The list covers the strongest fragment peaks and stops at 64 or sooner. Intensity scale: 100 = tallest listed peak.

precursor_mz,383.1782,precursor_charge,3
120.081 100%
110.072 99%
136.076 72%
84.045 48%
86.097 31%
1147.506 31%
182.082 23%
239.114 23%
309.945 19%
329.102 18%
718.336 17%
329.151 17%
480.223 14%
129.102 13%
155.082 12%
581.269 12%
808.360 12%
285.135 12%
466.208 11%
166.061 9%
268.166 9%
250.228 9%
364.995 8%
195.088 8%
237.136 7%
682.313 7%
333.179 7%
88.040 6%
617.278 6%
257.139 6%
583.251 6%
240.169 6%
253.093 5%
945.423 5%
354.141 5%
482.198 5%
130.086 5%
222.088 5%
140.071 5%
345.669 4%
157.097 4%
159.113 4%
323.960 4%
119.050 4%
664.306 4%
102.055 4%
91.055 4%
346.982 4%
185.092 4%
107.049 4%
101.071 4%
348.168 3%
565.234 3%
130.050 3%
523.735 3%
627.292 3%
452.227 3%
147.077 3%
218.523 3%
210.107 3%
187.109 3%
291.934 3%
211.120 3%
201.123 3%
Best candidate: TTHDQVHFY, probability 99%
PTMs: none; Chemical formula: C52H70N14O16; Mass error: +2.9 ppm; Intensity explained: 63%; Source protein: N-alpha-acetyltransferase 80 (NAA80, Q93015); Species: Homo sapiens; Precursor neutral mass: 1146.513 Da; Order taken from the database: D4-Q5
Labelled peaks: imm Q-NH3 (84.045); imm D (88.040); imm Q (101.071); imm H (110.072); imm F (120.081); imm Y (136.076); y(1) (182.082); b(2)-H2O (185.092); internal-TH-CO (211.120); internal-VH (237.136); internal-TH (239.114); internal-HD (253.093); internal-HF-CO (257.139); internal-HF (285.135); y(2) (329.151); internal-THD (354.141); y(3) (466.208); internal-HDQV (480.223); internal-THDQ (482.198); y(8)^2+ (523.735); b(5)-H2O (565.234); b(5) (583.251); b(6)-H2O (664.306); b(6) (682.313); y(6) (808.360); y(7) (945.423)

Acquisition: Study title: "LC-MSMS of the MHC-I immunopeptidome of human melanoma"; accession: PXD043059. The sample comes from Homo sapiens. Sample details: extract: MHC class I immunoprecipitated peptides. No digest: the peptides were measured without adding a protease. Data acquired on orbitrap.